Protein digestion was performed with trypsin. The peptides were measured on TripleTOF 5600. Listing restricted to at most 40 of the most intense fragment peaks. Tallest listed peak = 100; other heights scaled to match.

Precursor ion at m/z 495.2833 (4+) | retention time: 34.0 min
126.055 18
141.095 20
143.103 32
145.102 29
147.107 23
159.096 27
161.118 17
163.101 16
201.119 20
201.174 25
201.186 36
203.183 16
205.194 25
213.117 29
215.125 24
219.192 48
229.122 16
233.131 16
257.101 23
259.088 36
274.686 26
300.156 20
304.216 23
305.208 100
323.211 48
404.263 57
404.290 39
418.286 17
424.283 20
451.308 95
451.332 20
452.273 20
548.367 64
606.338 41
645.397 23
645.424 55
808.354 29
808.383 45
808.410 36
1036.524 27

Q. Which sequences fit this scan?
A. (+304.21)-VSDSDLDALLPPK(+304.21)
Estimated confidence: firm, 99%
Lower-ranked matches: none close

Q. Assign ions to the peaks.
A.
- tag ion, 305.21
- y1+, 451.31
- y2+, 548.37
- y3+, 645.42
- y3++, 323.21
- b3+, 606.34
- b1+, 404.29
- b5+, 808.41
- b7+, 1036.52
- y2++, 274.69
- internal-LDA, 300.16

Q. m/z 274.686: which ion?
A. For m/z 274.686, the assignment is y2++: the last 2 residues (PK), charge 2+.